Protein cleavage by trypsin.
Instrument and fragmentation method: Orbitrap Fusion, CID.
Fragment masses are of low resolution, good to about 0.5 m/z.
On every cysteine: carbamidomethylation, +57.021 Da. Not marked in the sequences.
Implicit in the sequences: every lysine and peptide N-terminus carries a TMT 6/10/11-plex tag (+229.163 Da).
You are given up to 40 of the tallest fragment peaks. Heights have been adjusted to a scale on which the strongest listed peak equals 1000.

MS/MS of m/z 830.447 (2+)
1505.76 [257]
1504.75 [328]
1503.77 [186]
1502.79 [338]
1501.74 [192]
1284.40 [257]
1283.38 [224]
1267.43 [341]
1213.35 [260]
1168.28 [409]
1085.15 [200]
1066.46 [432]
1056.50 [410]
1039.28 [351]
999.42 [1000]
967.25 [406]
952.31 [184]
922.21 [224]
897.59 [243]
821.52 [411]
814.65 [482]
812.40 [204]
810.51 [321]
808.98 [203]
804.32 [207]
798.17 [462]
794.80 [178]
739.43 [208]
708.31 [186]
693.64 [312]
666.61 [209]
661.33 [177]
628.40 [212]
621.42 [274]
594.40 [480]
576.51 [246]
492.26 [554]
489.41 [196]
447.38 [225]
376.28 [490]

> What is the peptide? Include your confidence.
FDESMQVFAK (prob. 99%)

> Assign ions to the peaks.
{"y(1)": 376.28, "y(2)": 447.38, "b(2)": 492.26, "y(3)": 594.40, "b(3)": 621.42, "y(4)": 693.64, "b(4)": 708.31, "y(5)-NH3": 804.32, "y(6)": 952.31, "b(6)": 967.25, "y(7)": 1039.28, "b(7)": 1066.46, "y(8)": 1168.28, "b(8)": 1213.35, "y(9)": 1283.38, "b(9)": 1284.40}

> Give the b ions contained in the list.
b2, b3, b4, b6, b7, b8 and b9.